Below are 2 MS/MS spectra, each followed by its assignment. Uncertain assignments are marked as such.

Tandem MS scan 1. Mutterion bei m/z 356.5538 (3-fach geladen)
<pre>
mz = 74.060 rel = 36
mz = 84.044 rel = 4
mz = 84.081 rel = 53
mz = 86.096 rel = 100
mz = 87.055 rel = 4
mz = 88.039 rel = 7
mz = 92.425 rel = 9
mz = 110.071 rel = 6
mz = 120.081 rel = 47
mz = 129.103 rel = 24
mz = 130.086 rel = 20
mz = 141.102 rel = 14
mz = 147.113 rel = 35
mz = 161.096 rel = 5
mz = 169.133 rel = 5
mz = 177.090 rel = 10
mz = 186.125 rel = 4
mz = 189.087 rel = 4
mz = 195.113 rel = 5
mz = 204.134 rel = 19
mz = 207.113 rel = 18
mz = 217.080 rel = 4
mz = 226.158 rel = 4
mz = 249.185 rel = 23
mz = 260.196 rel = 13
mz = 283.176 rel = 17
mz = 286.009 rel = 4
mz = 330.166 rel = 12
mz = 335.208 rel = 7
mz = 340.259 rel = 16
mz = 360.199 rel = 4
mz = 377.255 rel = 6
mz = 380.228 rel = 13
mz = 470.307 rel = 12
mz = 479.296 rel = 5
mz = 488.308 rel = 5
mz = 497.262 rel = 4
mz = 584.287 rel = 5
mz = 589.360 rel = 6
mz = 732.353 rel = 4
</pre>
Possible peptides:
#1 (cam)-KPPVTDLIK, probability 55%
#2 K(cam)PPVTDLIK, probability 35%
Organism: Helicobacter pylori
Measured neutral mass: 1066.640 Da
Identified fragments (best match): {"74.060": "y1++", "84.081": "K-NH3 immonium", "86.096": "L/I immonium", "88.039": "D immonium", "129.103": "y1-H2O", "130.086": "y1-NH3", "147.113": "y1", "186.125": "b1", "189.087": "internal TD-CO", "195.113": "internal PP", "217.080": "internal TD", "260.196": "y2", "283.176": "b2", "330.166": "internal TDL", "380.228": "b3", "479.296": "b4", "488.308": "y4", "589.360": "y5"}

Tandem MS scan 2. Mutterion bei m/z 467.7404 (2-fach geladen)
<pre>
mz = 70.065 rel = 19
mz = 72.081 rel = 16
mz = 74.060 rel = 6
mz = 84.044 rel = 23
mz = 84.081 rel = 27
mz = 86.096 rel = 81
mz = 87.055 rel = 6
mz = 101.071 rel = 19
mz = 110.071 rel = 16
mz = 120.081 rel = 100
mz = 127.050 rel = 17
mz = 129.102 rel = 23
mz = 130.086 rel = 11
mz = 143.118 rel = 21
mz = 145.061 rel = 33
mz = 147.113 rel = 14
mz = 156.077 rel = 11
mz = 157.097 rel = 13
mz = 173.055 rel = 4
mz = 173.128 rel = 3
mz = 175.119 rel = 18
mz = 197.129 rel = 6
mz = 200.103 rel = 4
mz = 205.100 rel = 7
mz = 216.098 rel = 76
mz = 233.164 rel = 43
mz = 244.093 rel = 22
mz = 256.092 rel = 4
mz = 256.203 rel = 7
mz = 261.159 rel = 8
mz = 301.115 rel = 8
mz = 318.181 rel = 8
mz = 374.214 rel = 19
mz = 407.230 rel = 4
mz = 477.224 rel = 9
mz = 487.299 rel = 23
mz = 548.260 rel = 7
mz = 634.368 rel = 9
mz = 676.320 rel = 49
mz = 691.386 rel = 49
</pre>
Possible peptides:
#1 (cam)-DAGFIAQR, probability 65%
#2 D(cam)AGFIAQR, probability 20%
#3 other, probability 15%
Measured neutral mass: 933.466 Da
Identified fragments (best match): {"84.044": "Q-NH3 immonium", "86.096": "L/I immonium", "101.071": "Q immonium", "120.081": "F immonium", "145.061": "a1", "173.055": "b1", "175.119": "y1", "200.103": "internal AQ", "216.098": "a2", "233.164": "internal FI-CO", "244.093": "b2", "261.159": "internal FI", "301.115": "b3", "318.181": "internal GFI", "374.214": "y3", "487.299": "y4", "634.368": "y5", "691.386": "y6"}

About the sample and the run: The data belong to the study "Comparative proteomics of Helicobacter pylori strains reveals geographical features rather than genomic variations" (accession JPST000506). Experimental condition: organism: Helicobacter pylori. Digestion of the proteins employed trypsin.